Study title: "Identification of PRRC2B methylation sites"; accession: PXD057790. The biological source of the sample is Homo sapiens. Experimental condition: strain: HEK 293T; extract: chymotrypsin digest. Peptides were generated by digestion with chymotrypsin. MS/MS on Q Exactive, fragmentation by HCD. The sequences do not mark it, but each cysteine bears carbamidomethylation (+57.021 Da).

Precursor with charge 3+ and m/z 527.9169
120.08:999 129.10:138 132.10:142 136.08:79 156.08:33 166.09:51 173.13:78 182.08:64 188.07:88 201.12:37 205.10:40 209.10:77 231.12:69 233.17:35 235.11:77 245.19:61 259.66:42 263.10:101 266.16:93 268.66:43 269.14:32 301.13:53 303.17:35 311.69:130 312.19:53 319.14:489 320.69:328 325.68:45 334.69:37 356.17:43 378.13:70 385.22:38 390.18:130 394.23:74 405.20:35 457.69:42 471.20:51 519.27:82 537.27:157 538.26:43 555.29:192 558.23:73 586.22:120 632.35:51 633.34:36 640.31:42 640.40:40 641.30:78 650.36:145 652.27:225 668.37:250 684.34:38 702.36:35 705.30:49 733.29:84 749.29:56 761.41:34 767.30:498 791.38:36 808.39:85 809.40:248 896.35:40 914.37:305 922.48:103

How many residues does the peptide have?
13 residues long.

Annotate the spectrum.
182.08 -> y1 +Y, 319.14 -> y2 +H, 390.18 -> y3 +A, 652.27 -> y5 +DF, 767.30 -> y6 +D, 914.37 -> y7 +F, 457.69 -> y7++, 266.16 -> b2 +KH, 555.29 -> b5 +TTS, 668.37 -> b6 +I, 334.69 -> b6++, 301.13 -> y2-H2O, 749.29 -> y6-H2O, 896.35 -> y7-H2O, 537.27 -> b5-H2O, 538.26 -> b5-NH3, 269.14 -> b5-H2O++, 650.36 -> b6-H2O, 325.68 -> b6-H2O++, 173.13 -> int SI-CO, 201.12 -> int SI, 209.10 -> int AH, 235.11 -> int FD-CO, 263.10 -> int FD, 356.17 -> int FAH, 378.13 -> int FDD, 471.20 -> int DFAH, 120.08 -> Imm-F, 136.08 -> Imm-Y

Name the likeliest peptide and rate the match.
1. KHTTSIFDDFAHY (confidence 99%)